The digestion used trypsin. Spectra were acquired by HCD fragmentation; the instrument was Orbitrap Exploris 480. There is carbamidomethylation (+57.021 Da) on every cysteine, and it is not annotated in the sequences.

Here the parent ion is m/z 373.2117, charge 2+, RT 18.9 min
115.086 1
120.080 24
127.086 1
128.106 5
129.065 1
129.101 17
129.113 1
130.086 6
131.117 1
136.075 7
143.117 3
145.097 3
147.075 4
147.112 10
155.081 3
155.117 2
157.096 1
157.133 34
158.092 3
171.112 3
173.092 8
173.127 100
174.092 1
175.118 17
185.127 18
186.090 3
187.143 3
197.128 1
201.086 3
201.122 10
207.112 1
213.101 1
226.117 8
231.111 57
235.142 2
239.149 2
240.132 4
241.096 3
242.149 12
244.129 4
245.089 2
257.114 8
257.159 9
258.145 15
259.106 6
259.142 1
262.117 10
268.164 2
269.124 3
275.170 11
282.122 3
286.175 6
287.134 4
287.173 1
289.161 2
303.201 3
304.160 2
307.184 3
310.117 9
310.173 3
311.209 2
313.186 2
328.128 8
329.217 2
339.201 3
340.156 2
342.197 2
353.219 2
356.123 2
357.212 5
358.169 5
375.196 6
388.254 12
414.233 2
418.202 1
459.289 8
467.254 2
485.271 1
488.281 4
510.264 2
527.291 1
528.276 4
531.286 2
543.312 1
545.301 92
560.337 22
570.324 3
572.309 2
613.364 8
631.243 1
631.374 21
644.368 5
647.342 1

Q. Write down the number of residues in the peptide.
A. The peptide has 7 residues.

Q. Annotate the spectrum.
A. a2 at 173.127; y5 at 545.301; y1 at 175.118; b3 at 258.145; GLA internal at 242.149; b2 at 201.122; y3 at 375.196; y3-NH3 at 358.169; y6 at 644.368; y4 at 488.281; y5-NH3 at 528.276; y2-NH3 at 287.134; b3-H2O at 240.132; y1-NH3 at 158.092; y2 at 304.160; b4-H2O at 353.219; R immonium at 129.113; y5-H2O at 527.291

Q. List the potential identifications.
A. TVGLAER
How sure: confident, 99%
Probable second peptide in the scan: LATALQK [z=2] - y1 at 147.112; b2 at 185.127; y2 at 275.170; b3 at 286.175; b4 at 357.212; y3 at 388.254; y4 at 459.289; y5 at 560.337; y6 at 631.374